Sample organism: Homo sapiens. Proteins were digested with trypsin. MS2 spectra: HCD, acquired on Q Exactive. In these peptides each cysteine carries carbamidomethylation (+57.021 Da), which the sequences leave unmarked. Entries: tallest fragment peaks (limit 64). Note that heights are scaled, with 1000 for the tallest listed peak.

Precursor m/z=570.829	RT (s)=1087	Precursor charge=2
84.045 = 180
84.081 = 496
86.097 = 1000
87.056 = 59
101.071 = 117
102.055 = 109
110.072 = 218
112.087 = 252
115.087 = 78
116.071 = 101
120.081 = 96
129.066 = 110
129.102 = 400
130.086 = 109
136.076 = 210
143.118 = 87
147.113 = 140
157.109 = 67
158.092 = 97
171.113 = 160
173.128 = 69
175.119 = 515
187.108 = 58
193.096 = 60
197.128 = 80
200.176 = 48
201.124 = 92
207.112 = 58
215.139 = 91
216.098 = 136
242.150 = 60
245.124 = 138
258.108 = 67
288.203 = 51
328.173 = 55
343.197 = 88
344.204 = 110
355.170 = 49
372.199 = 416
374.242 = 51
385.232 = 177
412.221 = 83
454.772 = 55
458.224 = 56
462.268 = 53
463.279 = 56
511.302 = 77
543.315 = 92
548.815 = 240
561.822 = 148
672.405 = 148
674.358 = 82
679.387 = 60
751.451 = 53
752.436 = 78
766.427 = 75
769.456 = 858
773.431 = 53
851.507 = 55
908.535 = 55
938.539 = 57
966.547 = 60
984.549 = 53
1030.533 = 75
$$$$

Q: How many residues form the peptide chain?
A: 10 amino acid residues.

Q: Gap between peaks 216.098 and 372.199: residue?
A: For a gap of 156.101, the match is arginine (R), with residue mass 156.101.

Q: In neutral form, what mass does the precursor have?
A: Mass (neutral) 1139.643 Da, computed as (m/z − 1.00728) × 2.

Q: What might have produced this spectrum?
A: TNRPPLSLSR [secure, 99%]

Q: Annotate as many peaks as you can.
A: 86.097 immonium L/I; 769.456 y7; 175.119 y1; 372.199 b3; 112.087 immonium R-17; 385.232 y7^2; 672.405 y6; 561.822 parent-18^2; 245.124 y2-17; 216.098 b2; 344.204 a3; 158.092 y1-17; 201.124 internal-LS; 752.436 y7-17; 511.302 y9-18^2; 766.427 b7; 173.128 internal-LS-28; 157.109 y1-18; 679.387 b6; 87.056 immonium N; 463.279 y8^2; 908.535 y8-17; 454.772 y8-17^2; 462.268 y4; 751.451 y7-18; 355.170 b3-17

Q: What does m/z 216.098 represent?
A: The signal at m/z 216.098 is annotated b2: the first 2 residues (TN), charge 1+.

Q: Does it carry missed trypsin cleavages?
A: Missed sites: 0.

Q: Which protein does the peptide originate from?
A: Large ribosomal subunit protein eL18 (RPL18, Q07020), residues 56 to 65.

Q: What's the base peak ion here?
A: Identity of m/z 86.097: immonium L/I - the immonium ion of leucine or isoleucine.